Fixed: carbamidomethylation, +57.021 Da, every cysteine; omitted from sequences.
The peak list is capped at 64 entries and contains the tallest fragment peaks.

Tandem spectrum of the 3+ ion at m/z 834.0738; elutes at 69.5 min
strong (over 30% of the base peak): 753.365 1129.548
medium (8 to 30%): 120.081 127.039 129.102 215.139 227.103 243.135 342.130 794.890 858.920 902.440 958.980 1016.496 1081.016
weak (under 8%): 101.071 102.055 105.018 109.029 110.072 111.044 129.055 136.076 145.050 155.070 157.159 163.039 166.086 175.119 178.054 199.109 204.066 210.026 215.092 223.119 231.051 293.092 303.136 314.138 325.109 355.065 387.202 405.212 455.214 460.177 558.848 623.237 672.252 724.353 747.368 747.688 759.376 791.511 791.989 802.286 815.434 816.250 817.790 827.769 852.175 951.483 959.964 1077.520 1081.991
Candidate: LEPEDLSQAAEQDEMRLELQR, 90%
Molecular formula: C103H170N30O40S
Calculated monoisotopic mass: 2499.1911 Da
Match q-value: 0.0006
Source protein: Somatostatin (SST, P61278)
Taxon: Homo sapiens
Annotated peaks:
| m/z | ion |
|---|---|
| 101.071 | imm(Q) |
| 102.055 | imm(E) |
| 175.119 | y1 |
| 215.139 | a2 |
| 243.135 | b2 |
| 342.130 | internal-PED |
| 455.214 | internal-PEDL |
| 753.365 | y19^3 |
| 759.376 | y12^2 |
| 794.890 | y13^2 |
| 858.920 | y14^2 |
| 902.440 | y15^2 |
| 958.980 | y16^2 |
| 1016.496 | y17^2 |
| 1081.016 | y18^2 |
| 1129.548 | y19^2 |

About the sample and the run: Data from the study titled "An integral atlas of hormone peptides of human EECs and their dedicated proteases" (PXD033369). The sample comes from Homo sapiens. Conditions of this sample: genotype: CPE knockout. Proteolytic digestion was not part of the sample preparation. Instrument = Orbitrap Exploris 480.